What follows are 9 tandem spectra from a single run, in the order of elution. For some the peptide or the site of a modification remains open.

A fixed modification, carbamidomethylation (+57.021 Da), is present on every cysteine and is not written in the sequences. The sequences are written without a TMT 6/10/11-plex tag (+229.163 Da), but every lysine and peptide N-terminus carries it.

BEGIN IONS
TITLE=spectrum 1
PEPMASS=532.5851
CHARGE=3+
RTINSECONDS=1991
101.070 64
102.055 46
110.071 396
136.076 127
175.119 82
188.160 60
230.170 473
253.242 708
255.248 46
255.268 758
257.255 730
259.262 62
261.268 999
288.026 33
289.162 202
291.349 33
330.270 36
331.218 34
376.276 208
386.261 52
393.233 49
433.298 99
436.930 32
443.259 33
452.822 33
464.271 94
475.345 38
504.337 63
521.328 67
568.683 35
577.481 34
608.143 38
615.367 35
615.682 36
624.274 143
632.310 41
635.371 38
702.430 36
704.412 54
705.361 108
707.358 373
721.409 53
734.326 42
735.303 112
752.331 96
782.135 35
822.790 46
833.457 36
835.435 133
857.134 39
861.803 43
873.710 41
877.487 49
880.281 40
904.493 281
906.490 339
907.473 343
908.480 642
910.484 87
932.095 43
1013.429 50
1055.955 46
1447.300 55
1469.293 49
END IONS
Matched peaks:
y1 +R: 175.119
y2 +N: 289.162
y5 +GYD: 624.274
y6 +Q: 752.331
b1 +Y: 393.233
b2 +A: 464.271
b4 +QD: 707.358
y6-H2O: 734.326
y6-NH3: 735.303
Imm-Q: 101.070
Imm-H: 110.071
Imm-Y: 136.076
whole tag: 230.170
Match: YAQDHQGYDNR
Probability correct: 90%

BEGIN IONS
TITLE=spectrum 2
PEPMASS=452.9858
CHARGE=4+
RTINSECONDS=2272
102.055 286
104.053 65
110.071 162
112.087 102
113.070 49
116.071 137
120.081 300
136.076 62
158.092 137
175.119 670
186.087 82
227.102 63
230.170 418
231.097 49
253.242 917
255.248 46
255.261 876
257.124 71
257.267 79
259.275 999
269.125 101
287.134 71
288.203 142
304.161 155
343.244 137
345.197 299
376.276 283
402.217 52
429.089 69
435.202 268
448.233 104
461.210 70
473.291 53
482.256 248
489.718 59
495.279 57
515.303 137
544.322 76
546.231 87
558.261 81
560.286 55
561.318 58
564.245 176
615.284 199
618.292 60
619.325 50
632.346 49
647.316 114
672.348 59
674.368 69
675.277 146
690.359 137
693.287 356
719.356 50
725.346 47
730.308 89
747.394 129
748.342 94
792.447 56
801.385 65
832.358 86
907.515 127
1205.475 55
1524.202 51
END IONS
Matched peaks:
y1 +R: 175.119
y2 +E: 304.161
y3 +M: 435.202
y4 +E: 564.245
y5 +E: 693.287
y7++ +ER: 489.718
y1-NH3: 158.092
y2-NH3: 287.134
y4-H2O: 546.231
y5-H2O: 675.277
y6-NH3: 832.358
y9-NH3: 1205.475
Imm-E: 102.055
Imm-M: 104.053
Imm-R-NH3: 112.087
whole tag: 230.170
Match: KDEEREEMER
Probability correct: 98%

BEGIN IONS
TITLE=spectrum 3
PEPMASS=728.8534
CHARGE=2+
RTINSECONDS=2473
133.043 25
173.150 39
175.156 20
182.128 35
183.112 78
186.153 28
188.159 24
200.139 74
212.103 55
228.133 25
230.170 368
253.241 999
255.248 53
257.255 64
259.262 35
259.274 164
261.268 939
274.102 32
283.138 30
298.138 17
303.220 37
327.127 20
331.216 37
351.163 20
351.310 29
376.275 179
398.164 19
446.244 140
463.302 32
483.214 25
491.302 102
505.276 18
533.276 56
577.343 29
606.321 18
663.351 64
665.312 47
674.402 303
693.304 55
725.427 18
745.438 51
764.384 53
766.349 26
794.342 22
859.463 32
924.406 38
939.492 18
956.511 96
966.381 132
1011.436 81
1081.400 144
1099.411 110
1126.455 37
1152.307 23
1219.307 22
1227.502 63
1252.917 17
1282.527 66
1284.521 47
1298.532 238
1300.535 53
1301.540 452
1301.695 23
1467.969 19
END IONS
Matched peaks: nothing assigned
Match: none found

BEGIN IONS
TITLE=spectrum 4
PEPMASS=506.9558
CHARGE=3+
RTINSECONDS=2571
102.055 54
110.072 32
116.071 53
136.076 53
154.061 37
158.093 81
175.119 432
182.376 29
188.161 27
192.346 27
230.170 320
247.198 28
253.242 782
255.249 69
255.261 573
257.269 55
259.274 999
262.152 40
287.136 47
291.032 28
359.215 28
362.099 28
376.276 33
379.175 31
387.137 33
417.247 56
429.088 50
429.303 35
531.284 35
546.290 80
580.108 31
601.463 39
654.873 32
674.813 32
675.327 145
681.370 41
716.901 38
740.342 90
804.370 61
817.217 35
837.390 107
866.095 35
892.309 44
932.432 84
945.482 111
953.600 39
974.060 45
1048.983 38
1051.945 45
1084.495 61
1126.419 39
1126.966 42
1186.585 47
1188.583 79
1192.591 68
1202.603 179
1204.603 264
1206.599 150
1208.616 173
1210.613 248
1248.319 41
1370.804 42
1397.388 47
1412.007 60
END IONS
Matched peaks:
y1 +R: 175.119
y3 +IE: 417.247
y4 +E: 546.290
y5 +E: 675.327
y6 +E: 804.370
y7 +Q: 932.432
y1-NH3: 158.093
y2-NH3: 287.136
Imm-E: 102.055
whole tag: 230.170
Match: KQEEEIER
Probability correct: 90%

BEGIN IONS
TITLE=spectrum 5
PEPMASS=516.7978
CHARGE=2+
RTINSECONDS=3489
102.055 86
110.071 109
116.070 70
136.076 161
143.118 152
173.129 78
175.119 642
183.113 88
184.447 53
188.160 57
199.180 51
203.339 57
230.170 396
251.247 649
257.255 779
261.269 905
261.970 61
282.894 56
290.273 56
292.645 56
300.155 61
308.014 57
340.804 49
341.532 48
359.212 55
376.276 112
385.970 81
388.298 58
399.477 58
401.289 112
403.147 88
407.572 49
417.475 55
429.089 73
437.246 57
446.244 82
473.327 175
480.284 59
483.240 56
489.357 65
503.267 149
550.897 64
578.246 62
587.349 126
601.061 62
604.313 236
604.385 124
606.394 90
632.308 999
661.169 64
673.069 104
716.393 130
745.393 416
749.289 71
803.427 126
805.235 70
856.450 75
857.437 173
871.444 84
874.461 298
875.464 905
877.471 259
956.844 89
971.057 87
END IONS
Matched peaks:
y1 +R: 175.119
y3 +II: 401.289
y5 +GE: 587.349
y6 +E: 716.393
b2 +SE: 446.244
b3 +G: 503.267
b4 +E: 632.308
b5 +I: 745.393
a4: 604.313
GEI internal: 300.155
Imm-E: 102.055
whole tag: 230.170
Match: SEGEIIR
Probability correct: 75%

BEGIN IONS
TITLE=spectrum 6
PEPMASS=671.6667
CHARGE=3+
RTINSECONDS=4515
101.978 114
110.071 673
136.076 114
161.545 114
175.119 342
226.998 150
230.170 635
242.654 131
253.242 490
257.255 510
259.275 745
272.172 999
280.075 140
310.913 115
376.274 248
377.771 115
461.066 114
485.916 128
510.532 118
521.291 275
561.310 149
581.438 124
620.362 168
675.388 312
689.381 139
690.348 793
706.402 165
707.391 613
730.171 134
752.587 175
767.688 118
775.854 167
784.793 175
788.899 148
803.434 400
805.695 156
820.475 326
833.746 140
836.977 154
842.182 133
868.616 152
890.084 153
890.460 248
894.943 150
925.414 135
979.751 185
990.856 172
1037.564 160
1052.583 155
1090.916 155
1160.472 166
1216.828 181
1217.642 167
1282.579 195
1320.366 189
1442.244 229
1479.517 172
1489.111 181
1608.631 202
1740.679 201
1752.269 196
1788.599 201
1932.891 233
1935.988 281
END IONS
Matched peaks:
y1 +K: 376.274
y4 +PDS: 675.388
b3 +TTE: 561.310
b4 +E: 690.348
b5 +I: 803.434
b6 +S: 890.460
whole tag: 230.170
Match: TTEEISSSCNPDSK
Probability correct: 85%

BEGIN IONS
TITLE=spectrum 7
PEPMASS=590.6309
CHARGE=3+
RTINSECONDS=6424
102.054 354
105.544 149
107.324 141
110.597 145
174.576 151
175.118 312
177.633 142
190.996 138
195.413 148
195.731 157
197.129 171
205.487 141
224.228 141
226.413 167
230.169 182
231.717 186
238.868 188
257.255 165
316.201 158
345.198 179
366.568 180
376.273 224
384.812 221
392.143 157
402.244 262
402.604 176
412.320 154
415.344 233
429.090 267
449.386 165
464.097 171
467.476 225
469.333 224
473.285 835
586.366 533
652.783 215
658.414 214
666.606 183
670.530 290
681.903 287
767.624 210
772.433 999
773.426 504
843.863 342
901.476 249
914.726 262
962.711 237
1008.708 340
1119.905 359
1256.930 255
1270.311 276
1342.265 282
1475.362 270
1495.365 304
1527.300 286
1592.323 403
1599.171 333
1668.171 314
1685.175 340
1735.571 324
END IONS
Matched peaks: nothing assigned
Match: unknown

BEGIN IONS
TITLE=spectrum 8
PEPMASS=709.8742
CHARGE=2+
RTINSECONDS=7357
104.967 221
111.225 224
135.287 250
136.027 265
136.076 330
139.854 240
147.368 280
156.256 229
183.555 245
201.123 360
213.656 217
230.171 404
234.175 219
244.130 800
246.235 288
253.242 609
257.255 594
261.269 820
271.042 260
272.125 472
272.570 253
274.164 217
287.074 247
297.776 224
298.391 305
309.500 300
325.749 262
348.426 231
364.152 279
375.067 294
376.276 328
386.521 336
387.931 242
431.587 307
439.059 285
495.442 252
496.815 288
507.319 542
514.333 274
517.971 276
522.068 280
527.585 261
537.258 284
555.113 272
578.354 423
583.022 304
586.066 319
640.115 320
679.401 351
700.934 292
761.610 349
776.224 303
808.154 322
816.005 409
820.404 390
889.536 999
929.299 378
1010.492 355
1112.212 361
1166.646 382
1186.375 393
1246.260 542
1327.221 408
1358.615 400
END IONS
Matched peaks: nothing assigned
Match: none found

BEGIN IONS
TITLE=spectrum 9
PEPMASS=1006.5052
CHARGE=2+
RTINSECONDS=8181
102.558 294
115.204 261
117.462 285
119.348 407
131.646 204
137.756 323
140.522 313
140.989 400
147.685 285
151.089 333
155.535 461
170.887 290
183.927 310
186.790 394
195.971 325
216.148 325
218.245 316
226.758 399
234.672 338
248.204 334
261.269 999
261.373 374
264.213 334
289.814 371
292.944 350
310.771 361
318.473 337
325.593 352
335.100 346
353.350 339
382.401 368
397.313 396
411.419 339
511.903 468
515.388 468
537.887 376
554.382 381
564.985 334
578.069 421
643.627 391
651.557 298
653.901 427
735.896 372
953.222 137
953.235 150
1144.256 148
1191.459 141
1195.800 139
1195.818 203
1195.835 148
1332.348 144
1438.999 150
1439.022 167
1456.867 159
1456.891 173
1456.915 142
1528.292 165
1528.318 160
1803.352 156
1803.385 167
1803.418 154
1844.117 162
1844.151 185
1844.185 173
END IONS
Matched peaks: nothing assigned
Match: no peptide assigned

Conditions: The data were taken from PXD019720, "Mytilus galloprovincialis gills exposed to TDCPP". Taxon: Mytilus galloprovincialis. Conditions of this sample: run type: fraction series; material: gills; mixed conditions: control, solvent control (acetone) and TDCPP 10 µg/L at 7 and 28 days; extract: high pH reversed-phase peptide fraction; fraction: fraction 1. Enzymatic digestion was performed using trypsin. Data acquired on LTQ Orbitrap Elite.